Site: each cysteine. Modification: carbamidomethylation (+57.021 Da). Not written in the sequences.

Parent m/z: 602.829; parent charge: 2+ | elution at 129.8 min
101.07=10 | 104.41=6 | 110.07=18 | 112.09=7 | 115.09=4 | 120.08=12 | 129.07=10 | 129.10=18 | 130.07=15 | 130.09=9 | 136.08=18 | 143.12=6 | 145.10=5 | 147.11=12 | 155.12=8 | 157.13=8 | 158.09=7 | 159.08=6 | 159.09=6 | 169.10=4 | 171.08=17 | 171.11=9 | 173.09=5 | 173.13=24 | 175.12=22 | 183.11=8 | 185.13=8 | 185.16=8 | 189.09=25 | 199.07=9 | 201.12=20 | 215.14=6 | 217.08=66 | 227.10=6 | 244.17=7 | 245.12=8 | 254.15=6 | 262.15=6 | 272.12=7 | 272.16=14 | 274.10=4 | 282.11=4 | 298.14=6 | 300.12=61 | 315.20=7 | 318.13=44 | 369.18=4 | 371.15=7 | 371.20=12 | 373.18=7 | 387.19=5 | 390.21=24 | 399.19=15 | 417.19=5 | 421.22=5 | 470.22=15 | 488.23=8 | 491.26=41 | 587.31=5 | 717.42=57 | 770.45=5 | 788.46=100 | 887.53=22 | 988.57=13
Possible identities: {"TDTVAILTGASR": "99%"}
Modified residues: none
Calculated mass: 1203.6459 Da
Backbone bonds with an ion: 8 of 11
Peak labels: 101.07 -> GA-CO internal, 112.09 -> R-NH3 immonium, 129.07 -> GA internal, 143.12 -> VA-CO internal, 157.13 -> AI-CO internal, 158.09 -> y1-NH3, 159.08 -> TG internal, 171.11 -> VA internal, 173.13 -> TV-CO internal, 175.12 -> y1, 183.11 -> TV-H2O internal, 185.13 -> AI internal, 189.09 -> a2, 199.07 -> b2-H2O, 201.12 -> TV internal, 215.14 -> LT internal, 217.08 -> b2, 245.12 -> y2-NH3, 254.15 -> TVA-H2O internal, 262.15 -> y2, 272.16 -> TVA internal, 300.12 -> b3-H2O, 318.13 -> b3, 373.18 -> y4-NH3, 387.19 -> DTVA internal, 390.21 -> y4, 399.19 -> b4-H2O, 417.19 -> b4, 470.22 -> b5-H2O, 488.23 -> b5, 491.26 -> y5, 587.31 -> y6-NH3, 717.42 -> y7, 770.45 -> y8-H2O, 788.46 -> y8, 887.53 -> y9, 988.57 -> y10

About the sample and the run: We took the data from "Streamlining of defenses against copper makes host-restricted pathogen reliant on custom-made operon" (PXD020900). The sample under study is from Bordetella bronchiseptica. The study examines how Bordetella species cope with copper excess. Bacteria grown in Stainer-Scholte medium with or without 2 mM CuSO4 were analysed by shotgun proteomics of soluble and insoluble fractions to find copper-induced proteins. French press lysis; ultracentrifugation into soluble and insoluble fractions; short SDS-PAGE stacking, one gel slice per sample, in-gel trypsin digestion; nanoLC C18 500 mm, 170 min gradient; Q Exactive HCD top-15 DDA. The sample: material: cells; medium: Stainer-Scholte medium. Enzyme used for proteolysis: trypsin. Instrument: Q Exactive.